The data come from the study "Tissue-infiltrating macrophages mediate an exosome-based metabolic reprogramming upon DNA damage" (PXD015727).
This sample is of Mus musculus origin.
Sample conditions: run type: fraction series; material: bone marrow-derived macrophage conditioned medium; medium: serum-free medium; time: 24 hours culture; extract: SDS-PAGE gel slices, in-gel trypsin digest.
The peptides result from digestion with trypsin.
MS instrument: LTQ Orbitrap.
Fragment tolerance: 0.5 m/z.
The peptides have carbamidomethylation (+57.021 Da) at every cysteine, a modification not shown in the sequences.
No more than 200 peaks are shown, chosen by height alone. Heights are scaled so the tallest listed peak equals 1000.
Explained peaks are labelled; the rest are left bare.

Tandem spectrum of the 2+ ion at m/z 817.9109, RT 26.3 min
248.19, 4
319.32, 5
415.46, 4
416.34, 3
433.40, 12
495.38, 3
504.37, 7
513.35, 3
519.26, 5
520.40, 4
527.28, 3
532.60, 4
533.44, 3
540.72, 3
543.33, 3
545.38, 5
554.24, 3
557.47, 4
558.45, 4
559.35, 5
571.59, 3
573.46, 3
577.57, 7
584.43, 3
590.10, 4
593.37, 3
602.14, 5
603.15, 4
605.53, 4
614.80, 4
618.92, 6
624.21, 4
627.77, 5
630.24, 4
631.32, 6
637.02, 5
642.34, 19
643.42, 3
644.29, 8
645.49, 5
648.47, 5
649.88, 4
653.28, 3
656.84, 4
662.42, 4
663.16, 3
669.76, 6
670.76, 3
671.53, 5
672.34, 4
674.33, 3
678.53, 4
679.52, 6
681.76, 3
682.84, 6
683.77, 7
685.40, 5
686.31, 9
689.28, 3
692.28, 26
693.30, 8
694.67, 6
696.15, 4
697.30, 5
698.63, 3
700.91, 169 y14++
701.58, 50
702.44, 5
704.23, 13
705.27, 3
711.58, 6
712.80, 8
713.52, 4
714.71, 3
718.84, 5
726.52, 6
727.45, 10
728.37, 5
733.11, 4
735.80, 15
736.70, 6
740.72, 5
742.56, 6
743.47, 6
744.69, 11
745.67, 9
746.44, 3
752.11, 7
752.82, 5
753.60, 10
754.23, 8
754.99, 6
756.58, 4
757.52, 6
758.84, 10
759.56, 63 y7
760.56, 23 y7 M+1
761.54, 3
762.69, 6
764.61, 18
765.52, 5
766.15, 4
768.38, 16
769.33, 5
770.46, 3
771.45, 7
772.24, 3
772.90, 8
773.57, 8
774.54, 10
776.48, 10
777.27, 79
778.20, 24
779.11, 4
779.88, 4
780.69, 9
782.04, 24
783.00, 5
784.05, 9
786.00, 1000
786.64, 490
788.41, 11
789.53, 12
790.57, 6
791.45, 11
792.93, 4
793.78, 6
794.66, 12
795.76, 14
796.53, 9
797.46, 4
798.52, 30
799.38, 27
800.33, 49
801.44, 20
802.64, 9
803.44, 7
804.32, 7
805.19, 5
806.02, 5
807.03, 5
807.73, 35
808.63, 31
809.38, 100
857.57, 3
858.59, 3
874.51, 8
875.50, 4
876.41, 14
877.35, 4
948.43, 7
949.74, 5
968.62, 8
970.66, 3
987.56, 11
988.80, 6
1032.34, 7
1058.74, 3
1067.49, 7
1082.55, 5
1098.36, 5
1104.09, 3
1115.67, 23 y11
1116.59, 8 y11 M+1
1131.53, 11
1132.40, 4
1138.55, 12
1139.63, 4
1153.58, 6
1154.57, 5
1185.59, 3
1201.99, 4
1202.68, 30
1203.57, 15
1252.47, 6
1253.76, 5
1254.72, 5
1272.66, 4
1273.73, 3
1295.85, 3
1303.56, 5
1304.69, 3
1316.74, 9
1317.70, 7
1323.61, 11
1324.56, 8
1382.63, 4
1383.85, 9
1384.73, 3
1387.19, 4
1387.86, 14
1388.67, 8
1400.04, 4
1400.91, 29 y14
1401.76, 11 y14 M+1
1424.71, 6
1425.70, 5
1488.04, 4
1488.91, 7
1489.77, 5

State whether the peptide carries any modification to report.
Yes; oxidation on M2.

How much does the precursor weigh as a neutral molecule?
1633.807 Da, where the mass equals 2 times (m/z − 1.00728).

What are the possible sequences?
* SM(ox)PTSGALDRVANATK - 0.99